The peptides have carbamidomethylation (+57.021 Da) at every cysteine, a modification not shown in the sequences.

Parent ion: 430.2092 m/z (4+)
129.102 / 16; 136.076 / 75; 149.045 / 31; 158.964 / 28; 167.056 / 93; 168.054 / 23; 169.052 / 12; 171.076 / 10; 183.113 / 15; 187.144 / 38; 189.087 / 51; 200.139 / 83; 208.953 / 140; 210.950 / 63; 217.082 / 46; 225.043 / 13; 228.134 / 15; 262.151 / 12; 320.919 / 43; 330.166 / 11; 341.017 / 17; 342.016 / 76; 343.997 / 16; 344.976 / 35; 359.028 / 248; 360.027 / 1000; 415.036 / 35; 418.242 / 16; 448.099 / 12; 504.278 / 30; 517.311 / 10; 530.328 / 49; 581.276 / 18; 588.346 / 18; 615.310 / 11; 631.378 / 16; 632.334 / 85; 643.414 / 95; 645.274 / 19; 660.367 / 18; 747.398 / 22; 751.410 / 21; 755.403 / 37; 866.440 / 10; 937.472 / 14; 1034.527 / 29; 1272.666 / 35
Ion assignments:
* 129.102 = y1-H2O+
* 136.076 = Imm-Y
* 517.311 = y4+
* 588.346 = y5+
* 751.410 = y6+
* 866.440 = y7+
* 937.472 = y8+
* 1034.527 = y9+
ID: YNDKYPADYADRVK (0.90)
Modifications: none | Molecular formula: C77H112N20O25 | Monoisotopic mass: 1716.8107 Da | Precursor error: -1.8 ppm | Bond coverage: 6 of 13 | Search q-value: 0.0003 | Source protein: Uncharacterized protein (NVIE_016740, A0A060HS03) | Protein's organism: Nitrososphaera viennensis | Residues whose order the peaks leave open: Y1-Y5, D11-K14

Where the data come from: In terms of species, the sample is from Nitrososphaera viennensis EN76. Sample details: strain: EN76; material: membrane fraction; medium: freshwater medium with ammonium chloride and pyruvate; setting: continuous bioreactor culture; extract: n-dodecyl-beta-D-maltoside solubilised membrane proteins, gel bands. The peptides result from digestion with trypsin. The instrument in this experiment was Q Exactive HF. Note that fragments of known charge are reported as if singly charged.